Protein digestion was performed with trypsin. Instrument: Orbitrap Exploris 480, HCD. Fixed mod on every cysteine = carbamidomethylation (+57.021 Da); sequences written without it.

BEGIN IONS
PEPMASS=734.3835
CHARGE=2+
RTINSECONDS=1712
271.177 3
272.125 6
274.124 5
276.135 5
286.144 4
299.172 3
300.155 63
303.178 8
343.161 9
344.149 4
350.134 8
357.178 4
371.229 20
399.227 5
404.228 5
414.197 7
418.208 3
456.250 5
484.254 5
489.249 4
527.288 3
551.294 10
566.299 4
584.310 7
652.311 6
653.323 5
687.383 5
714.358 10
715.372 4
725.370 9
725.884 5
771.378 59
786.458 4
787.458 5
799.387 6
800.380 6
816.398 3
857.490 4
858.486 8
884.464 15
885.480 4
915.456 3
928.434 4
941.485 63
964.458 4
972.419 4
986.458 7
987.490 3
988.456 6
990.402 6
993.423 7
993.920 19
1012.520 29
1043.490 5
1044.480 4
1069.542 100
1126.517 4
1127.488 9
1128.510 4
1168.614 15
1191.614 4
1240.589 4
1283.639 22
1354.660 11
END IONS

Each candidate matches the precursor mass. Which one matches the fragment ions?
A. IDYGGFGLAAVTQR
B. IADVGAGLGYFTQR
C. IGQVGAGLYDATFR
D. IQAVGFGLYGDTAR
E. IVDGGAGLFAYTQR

B

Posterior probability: 0.99
Matched peaks: internal DVG at 272.125 | internal GAGL at 299.172 | b3 at 300.155 | y2 at 303.178 | internal ADVG at 343.161 | a4 at 371.229 | b4 at 399.227 | y3 at 404.228 | b5 at 456.250 | b6 at 527.288 | y4 at 551.294 | b7-H2O at 566.299 | b7 at 584.310 | y5 at 714.358 | y6 at 771.378 | y7 at 884.464 | y8 at 941.485 | y9 at 1012.520 | y10 at 1069.542 | y11 at 1168.614 | y12 at 1283.639